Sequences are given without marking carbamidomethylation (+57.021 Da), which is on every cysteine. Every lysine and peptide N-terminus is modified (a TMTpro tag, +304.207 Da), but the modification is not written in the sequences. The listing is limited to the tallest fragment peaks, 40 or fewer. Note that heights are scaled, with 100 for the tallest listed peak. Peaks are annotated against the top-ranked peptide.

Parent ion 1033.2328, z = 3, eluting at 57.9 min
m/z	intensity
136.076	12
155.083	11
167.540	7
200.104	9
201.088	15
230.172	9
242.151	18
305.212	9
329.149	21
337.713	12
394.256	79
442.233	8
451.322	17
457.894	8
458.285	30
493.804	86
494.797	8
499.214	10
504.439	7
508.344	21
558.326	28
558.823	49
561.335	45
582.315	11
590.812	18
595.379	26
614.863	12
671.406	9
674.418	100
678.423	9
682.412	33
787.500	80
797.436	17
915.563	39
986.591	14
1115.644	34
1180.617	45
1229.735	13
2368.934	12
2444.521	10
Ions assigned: b(4) (674.418), b(5) (787.500), b(3) (561.335), y(9) (1180.617), b(6) (915.563), b(8) (1115.644), y(4) (682.412), y(3) (595.379), y(2) (508.344), QAE internal (329.149), QI internal (242.151), y(9)^2+ (590.812), y(5) (797.436), y(1) (451.322), AE internal (201.088), b(7) (986.591), immonium Y (136.076), PG internal (155.083), PGTQD internal (499.214), QA internal (200.104), LQAE internal (442.233)
Suggested sequence: AGQILQAELLAVYGADPGTQDSSGK
ID confidence: firm
Competing matches: none close
Modifications: only the fixed ones
Elemental formula: C123[13C]14H223N31[15N]4O45
Bonds covered: 12 of 24
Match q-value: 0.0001
Organism: Mus musculus
Precursor neutral mass: 3096.677 Da

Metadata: The sample is from Mus musculus. Experimental condition: material: medial prefrontal cortex. The enzyme used for digestion was trypsin. Instrument | Orbitrap Fusion Lumos.